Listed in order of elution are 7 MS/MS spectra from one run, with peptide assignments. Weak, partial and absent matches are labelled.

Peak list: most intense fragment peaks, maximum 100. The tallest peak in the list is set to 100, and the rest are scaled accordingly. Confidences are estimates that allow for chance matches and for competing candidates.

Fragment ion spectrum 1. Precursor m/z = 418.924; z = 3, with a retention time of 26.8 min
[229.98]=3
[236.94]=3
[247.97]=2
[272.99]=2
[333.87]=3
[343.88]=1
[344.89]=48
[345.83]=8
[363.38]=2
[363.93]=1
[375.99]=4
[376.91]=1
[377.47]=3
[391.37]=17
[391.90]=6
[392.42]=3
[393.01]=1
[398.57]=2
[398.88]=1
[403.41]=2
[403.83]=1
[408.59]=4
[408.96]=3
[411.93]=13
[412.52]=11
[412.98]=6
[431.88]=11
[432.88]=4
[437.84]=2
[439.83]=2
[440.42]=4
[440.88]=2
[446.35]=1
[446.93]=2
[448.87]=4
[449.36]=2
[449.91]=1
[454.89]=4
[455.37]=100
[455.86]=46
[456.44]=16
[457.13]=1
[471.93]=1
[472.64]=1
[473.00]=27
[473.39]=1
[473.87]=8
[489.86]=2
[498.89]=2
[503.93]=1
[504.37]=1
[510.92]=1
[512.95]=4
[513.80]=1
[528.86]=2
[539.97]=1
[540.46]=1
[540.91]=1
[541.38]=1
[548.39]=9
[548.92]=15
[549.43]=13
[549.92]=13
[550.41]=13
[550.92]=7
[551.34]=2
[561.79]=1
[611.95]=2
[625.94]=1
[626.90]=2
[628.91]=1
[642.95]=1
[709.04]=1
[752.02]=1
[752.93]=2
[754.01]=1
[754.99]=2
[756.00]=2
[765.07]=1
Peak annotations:
mz,ion
344.89,b1
375.99,y1
376.91,y1 isotope
391.37,b5++
411.93,y5++
431.88,b2
432.88,b2 isotope
455.37,y6++
473.00,y2
Best hit: [TMT6plex]-N[Deamidated]SPPRPK[TMT6plex]
How sure: 0.90
Theoretical neutral mass: 1253.7498 Da; Species: Homo sapiens; Stretches of unproven order: P3-R5

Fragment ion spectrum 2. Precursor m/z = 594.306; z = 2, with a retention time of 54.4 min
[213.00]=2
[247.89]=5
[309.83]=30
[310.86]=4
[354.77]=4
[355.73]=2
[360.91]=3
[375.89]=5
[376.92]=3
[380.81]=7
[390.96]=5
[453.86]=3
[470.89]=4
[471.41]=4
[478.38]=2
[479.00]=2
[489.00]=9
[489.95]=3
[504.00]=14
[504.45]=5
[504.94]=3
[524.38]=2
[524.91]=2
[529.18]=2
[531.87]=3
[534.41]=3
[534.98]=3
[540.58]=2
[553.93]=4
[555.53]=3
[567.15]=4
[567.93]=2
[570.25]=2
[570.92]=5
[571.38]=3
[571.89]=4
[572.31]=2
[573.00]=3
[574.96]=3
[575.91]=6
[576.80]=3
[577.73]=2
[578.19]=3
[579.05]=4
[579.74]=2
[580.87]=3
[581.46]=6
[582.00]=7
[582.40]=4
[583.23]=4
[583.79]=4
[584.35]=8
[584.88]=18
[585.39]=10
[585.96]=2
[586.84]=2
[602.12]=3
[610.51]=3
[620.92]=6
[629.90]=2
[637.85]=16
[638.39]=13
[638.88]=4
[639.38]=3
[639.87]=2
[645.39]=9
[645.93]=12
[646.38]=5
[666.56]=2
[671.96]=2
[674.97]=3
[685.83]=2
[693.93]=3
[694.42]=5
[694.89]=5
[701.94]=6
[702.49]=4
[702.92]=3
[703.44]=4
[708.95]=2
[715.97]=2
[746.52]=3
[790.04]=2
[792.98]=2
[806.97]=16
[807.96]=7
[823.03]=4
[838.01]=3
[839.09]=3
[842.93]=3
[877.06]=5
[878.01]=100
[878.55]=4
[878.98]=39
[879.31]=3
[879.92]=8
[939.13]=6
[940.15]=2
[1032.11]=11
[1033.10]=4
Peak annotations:
mz,ion
309.83,y3
380.81,y4
504.00,b2-H2O
584.88,precursor-H2O++
620.92,b3
806.97,b4
807.96,b4 isotope
878.01,b5
1032.11,b7
1033.10,b7 isotope
Best hit: [TMT6plex]-EYVWAPGH
How sure: 0.40

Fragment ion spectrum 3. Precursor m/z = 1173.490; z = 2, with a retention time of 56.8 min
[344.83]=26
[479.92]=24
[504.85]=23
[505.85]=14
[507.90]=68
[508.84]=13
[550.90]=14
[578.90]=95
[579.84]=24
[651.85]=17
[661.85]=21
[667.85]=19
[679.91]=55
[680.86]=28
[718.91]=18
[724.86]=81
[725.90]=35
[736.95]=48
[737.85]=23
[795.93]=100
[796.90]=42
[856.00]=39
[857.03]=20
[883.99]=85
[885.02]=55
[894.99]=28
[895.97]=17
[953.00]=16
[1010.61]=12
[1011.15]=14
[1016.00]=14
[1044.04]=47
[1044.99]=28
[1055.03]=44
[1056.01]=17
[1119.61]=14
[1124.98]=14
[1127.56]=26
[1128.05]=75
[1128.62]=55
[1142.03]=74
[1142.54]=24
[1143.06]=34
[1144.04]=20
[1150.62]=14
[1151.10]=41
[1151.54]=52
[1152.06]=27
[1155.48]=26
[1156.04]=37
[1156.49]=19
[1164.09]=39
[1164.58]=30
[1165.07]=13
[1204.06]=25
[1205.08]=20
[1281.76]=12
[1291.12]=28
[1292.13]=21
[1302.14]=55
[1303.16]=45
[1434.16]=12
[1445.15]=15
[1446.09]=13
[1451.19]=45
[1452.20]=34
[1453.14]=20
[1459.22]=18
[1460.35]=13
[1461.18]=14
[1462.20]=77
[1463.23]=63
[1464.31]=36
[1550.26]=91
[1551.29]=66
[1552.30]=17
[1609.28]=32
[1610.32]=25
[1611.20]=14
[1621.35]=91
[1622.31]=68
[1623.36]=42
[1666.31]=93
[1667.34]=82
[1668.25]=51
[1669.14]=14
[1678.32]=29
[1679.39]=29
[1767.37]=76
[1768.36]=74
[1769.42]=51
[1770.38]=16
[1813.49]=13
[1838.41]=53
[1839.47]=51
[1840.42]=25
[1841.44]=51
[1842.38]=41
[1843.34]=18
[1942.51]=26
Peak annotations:
mz,ion
344.83,b1
479.92,a2
504.85,y5
507.90,b2
508.84,b2 isotope
550.90,a3
578.90,b3
579.84,b3 isotope
667.85,y6
679.91,b4
680.86,b4 isotope
724.86,y7
725.90,y7 isotope
736.95,b5
737.85,b5 isotope
795.93,y8
796.90,y8 isotope
883.99,y16++ or b6
894.99,y9
895.97,y9 isotope
1044.04,b7
1044.99,b7 isotope
1055.03,y10
1056.01,y10 isotope
1142.03,y11
1164.09,precursor-H2O++
1204.06,b8
1205.08,b8 isotope
1291.12,b9
1292.13,b9 isotope
1302.14,y12
1303.16,y12 isotope
1445.15,y13-NH3
1446.09,y13-NH3 isotope
1451.19,b10
1452.20,b10 isotope
1462.20,y13
1463.23,y13 isotope
1550.26,b11
1551.29,b11 isotope
1609.28,y14
1610.32,y14 isotope
1621.35,b12
1622.31,b12 isotope
1666.31,y15
1667.34,y15 isotope
1678.32,b13
1679.39,b13 isotope
1767.37,y16
1768.36,y16 isotope
1838.41,y17
1839.47,y17 isotope
1841.44,b14
1842.38,b14 isotope
1942.51,b15
Best hit: [TMT6plex]-DYATGFC[Carbamidomethyl]C[Carbamidomethyl]SC[Carbamidomethyl]VAGYTGN[Deamidated]GR
How sure: 0.85
Theoretical neutral mass: 2344.9714 Da; Species: Homo sapiens; Stretches of unproven order: G16-R19

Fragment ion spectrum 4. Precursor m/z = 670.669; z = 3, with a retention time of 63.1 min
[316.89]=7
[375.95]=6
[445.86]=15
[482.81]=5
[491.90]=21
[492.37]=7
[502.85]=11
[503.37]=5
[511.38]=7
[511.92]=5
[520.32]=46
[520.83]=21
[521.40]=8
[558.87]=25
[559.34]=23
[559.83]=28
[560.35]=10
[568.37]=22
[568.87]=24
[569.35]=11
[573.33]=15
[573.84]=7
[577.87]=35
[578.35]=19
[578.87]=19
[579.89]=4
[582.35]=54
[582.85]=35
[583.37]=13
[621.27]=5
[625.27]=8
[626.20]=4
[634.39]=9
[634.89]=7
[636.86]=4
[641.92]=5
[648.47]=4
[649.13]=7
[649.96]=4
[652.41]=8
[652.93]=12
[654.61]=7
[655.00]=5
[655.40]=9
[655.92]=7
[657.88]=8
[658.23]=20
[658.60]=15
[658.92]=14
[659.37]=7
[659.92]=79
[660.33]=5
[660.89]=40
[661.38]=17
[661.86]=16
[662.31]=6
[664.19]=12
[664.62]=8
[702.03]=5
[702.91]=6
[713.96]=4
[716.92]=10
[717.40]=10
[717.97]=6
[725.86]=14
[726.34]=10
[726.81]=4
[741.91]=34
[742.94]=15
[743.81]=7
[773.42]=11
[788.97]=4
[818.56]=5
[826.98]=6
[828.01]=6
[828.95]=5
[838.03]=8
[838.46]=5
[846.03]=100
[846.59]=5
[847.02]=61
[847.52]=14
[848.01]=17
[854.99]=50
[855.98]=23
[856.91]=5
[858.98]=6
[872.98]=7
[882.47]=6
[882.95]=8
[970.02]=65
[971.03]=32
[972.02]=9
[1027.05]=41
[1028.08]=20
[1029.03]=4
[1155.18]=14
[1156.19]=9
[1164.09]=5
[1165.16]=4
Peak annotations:
mz,ion
316.89,y3
445.86,y4
491.90,y8++
520.32,y9++
558.87,y5
573.33,b8-H2O++
577.87,y10++
582.35,b8++
634.39,y11++
641.92,y6-H2O
659.92,y6
716.92,b10-H2O++
725.86,b10++
741.91,b4
742.94,b4 isotope
828.01,y7-H2O
846.03,y7
847.52,b12++
854.99,b5
855.98,b5 isotope
970.02,b6
971.03,b6 isotope
1027.05,b7
1028.08,b7 isotope
1155.18,y10
1156.19,y10 isotope
1164.09,b8
1165.16,b8 isotope
Best hit: [TMT6plex]-GEYYLN[Deamidated]GHWTIEAAR
How sure: 0.98
Theoretical neutral mass: 2008.9846 Da; Species: Homo sapiens; Stretches of unproven order: G1-Y4, A13-R15

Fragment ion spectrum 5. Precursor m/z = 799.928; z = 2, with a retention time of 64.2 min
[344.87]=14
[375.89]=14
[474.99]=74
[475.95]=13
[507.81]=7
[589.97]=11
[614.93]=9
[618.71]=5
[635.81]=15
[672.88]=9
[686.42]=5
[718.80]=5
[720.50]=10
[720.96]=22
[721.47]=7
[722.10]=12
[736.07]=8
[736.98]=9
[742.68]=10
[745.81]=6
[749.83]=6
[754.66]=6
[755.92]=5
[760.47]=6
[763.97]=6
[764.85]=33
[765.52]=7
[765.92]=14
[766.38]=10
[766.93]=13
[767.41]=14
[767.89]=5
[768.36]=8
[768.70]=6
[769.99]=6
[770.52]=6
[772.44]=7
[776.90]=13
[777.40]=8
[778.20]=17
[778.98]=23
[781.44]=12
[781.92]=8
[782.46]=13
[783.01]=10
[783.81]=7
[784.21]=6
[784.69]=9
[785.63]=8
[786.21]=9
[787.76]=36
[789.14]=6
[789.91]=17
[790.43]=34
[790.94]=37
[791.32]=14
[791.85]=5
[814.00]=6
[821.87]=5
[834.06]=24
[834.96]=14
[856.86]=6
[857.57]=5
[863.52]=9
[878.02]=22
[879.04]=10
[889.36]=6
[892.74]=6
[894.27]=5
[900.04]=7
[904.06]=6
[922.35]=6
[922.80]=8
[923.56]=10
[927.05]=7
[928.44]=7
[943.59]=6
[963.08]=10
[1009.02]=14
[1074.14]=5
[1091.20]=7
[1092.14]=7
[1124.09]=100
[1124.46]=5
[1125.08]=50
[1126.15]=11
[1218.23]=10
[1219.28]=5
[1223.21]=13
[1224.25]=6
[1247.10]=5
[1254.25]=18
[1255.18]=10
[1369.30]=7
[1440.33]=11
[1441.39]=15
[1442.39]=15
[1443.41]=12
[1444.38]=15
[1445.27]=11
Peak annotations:
mz,ion
344.87,b1
375.89,y1
474.99,y2
475.95,y2 isotope
507.81,b2
589.97,y3
720.96,y4
736.98,a4
790.94,precursor-H2O++
834.06,y5
834.96,y5 isotope
878.02,b5
879.04,b5 isotope
963.08,y6
1009.02,b6
1074.14,y7-NH3
1091.20,y7
1124.09,b7
1223.21,b8
1224.25,b8 isotope
1254.25,y8
1255.18,y8 isotope
Best hit: [TMT6plex]-DYQELMN[Deamidated]VK[TMT6plex]
How sure: 0.99
Theoretical neutral mass: 1597.8427 Da; Stretches of unproven order: none

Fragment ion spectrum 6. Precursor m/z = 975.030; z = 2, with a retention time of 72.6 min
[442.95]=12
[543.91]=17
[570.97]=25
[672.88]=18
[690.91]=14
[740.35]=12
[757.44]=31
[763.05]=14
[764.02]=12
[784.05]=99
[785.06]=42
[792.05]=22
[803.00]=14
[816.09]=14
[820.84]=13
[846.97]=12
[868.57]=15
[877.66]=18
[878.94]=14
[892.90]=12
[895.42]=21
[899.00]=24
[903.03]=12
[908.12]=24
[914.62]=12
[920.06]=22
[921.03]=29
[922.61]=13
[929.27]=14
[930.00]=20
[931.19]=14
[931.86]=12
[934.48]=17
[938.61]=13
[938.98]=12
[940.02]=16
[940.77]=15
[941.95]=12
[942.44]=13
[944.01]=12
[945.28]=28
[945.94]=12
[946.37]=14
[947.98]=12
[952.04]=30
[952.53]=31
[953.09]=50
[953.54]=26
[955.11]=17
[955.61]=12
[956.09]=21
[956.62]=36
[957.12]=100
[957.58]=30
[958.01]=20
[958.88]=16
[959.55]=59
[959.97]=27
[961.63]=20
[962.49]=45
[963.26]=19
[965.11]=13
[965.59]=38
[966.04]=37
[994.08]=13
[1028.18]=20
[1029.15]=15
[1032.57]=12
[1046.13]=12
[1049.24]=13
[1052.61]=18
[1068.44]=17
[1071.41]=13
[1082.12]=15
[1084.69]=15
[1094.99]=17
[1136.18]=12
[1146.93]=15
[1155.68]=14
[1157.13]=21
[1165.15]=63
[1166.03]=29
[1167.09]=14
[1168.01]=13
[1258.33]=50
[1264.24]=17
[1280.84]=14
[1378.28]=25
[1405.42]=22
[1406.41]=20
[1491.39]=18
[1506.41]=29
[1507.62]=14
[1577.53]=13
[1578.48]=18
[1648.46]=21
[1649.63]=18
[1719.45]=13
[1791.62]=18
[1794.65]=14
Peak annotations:
mz,ion
442.95,b3
543.91,b4
570.97,y5
690.91,b5
784.05,y7
785.06,y7 isotope
792.05,b6
903.03,b7-H2O
921.03,b7
965.59,precursor-H2O++
1028.18,y9
1029.15,y9 isotope
1157.13,y10
1165.15,b9
1166.03,b9 isotope
1258.33,y11
1264.24,b10
1378.28,b11
1405.42,y12
1406.41,y12 isotope
1491.39,b12
1506.41,y13
1577.53,y14
1648.46,y15
1649.63,y15 isotope
Best hit: [TMT6plex]-AAATFTQ[Deamidated]EDVNLGLIR
How sure: 0.75
Not ruled out: [TMT6plex]-AAATFTQEDVN[Deamidated]LGLIR 0.15
The fragments leave the site open.
Species: Homo sapiens

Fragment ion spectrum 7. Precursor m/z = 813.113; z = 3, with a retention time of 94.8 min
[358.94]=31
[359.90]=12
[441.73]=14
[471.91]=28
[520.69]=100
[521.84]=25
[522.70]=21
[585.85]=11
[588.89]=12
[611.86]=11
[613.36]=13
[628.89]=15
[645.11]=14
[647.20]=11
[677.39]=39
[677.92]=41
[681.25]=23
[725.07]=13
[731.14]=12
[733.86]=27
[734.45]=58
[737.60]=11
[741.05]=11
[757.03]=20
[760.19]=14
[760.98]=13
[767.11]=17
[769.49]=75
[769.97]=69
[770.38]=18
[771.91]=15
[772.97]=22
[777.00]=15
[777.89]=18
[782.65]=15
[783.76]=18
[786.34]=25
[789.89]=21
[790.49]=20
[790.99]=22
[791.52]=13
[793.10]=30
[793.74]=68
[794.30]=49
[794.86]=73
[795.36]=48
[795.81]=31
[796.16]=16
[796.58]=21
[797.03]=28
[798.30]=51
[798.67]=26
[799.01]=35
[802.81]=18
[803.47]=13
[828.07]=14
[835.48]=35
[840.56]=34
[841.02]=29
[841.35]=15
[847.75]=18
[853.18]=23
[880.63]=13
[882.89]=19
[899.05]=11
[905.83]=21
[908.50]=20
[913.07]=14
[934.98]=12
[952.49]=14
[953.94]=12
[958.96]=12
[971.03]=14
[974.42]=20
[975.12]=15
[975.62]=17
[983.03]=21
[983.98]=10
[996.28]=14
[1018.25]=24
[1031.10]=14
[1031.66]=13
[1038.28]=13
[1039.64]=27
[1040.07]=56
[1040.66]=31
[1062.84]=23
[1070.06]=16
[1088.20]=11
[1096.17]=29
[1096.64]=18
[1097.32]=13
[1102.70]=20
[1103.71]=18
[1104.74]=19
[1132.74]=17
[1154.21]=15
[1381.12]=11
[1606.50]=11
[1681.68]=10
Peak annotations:
mz,ion
358.94,y3
613.36,b11++
677.92,b12++
734.45,b13++
769.97,b14++
777.89,y15++
841.02,b16++
1040.07,b19++
1096.64,b20++
Best hit: [TMT6plex]-DLGAPQ[Deamidated]AAAEAELAAAQR[Deamidated]LLAR
How sure: 0.85
Theoretical neutral mass: 2436.3175 Da; Species: Homo sapiens; Stretches of unproven order: D1-A7, A8-A11, Q17-L19, A21-R22

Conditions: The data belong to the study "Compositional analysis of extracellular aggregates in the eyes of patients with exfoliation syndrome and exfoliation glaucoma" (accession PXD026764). The biological source of the sample is Homo sapiens. Lens capsule and aqueous humor from cataract surgery patients with exfoliation syndrome or exfoliation glaucoma were compared with cataract controls using TMT proteomics. The aim was to define the composition of exfoliation material and find biomarkers. Sample conditions: material: lens capsule; fraction: 21% acetonitrile elution step. Protease for the digest: trypsin. Precursors were fragmented using CID; instrument: Orbitrap Fusion. Fragments were measured at unit resolution, so match them within 0.5 m/z.